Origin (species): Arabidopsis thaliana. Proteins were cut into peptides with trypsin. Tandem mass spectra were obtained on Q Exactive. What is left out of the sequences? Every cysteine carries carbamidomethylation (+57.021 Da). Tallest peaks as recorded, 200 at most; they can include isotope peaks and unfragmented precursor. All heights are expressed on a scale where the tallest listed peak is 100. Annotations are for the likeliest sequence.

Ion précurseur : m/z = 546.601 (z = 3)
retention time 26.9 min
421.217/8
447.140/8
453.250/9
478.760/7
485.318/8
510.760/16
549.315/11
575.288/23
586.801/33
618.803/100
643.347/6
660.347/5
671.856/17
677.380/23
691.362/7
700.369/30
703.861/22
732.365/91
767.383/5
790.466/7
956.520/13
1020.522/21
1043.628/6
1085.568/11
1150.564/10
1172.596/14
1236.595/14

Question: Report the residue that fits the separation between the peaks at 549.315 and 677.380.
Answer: The gap is 128.065, which matches glutamine (Q), residue mass 128.059.

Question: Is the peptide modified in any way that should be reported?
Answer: Yes. Modification entry: oxidation on M13.

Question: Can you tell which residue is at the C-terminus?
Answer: Arginine (R)

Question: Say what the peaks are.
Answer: y3+ at 421.217, y4+ at 549.315, y5+ at 677.380, y6+ at 790.466, y7++ at 453.250, y8+ at 1020.522, y8++ at 510.760, y9++ at 575.288, y10+ at 1236.595, y10++ at 618.803, y12++ at 703.861, y13++ at 732.365, y5-NH3+ at 660.347, y8-CH4SO+ at 956.520, y9-CH4SO+ at 1085.568, y10-CH4SO+ at 1172.596, y10-CH4SO++ at 586.801, y12-CH4SO++ at 671.856, y13-CH4SO++ at 700.369, y14-NH3++ at 767.383, int SEDD at 447.140

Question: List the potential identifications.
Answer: SSGGLSEDDIQKM[+15.9949]VR (secure, 99%)

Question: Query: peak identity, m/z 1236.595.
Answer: What appears at m/z 1236.595 is y10+, namely the last 10 residues (SEDDIQKMVR), charge 1+.